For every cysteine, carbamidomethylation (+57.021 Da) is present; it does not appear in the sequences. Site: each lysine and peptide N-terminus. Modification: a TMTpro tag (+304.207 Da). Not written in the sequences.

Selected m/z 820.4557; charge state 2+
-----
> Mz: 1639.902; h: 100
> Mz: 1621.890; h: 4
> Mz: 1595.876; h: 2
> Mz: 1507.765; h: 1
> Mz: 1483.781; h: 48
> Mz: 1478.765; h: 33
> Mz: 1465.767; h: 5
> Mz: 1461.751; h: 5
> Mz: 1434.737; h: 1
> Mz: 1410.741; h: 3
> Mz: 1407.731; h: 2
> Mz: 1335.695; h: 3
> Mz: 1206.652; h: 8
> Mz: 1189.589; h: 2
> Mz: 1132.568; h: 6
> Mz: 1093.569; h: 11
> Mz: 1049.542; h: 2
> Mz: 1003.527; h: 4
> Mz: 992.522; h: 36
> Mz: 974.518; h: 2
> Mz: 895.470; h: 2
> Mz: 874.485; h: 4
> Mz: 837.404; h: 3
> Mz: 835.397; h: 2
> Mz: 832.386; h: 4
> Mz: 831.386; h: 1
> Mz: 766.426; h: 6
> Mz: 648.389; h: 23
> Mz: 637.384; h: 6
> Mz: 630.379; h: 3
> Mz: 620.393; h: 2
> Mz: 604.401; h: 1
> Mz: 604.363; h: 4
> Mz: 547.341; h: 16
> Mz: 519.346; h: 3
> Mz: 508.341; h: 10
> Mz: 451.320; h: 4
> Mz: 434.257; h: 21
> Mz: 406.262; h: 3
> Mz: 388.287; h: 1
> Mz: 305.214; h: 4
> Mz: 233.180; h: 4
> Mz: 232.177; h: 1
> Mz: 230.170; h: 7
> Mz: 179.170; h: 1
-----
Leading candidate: EITPEEEGK (99%)
PTMs: only the fixed ones; Elemental formula: C59[13C]14H120N12[15N]4O25; Backbone bonds with an ion: 8 of 8; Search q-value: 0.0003; From protein: Thioredoxin domain-containing protein 5 (TXNDC5, A0A9F2NA18); Species: Python bivittatus; Precursor neutral mass: 1638.897 Da; Order not shown by the fragments: none
Identified fragments: 1639.902 [prec], 992.522 [y6], 648.389 [b3], 434.257 [b1], 547.341 [b2], 1093.569 [y7], 508.341 [y2], 1206.652 [y8], 766.426 [y4], 637.384 [y3], 1132.568 [b7], 305.214 [cleaved tag], 451.320 [y1], 874.485 [b5], 1003.527 [b6], 519.346 [a2], 406.262 [a1], 630.379 [b3-H2O], 974.518 [y6-H2O], 620.393 [a3], 1189.589 [b8], 895.470 [y5]

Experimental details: Material from Python bivittatus was analysed. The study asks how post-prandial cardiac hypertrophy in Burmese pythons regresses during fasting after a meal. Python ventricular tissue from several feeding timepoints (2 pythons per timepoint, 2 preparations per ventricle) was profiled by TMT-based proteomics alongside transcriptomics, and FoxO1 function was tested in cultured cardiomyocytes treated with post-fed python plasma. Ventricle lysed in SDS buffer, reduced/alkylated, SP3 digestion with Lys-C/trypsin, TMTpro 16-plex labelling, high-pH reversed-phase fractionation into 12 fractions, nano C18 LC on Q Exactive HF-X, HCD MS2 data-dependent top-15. Experimental condition: material: heart ventricle tissue; mixed: pooled feeding timepoints (TMT multiplex). Cleavage enzyme: trypsin. For these measurements the instrument was Q Exactive HF-X. The peak lists were processed by MaxQuant, which moves fragments of known charge to their 1+ m/z.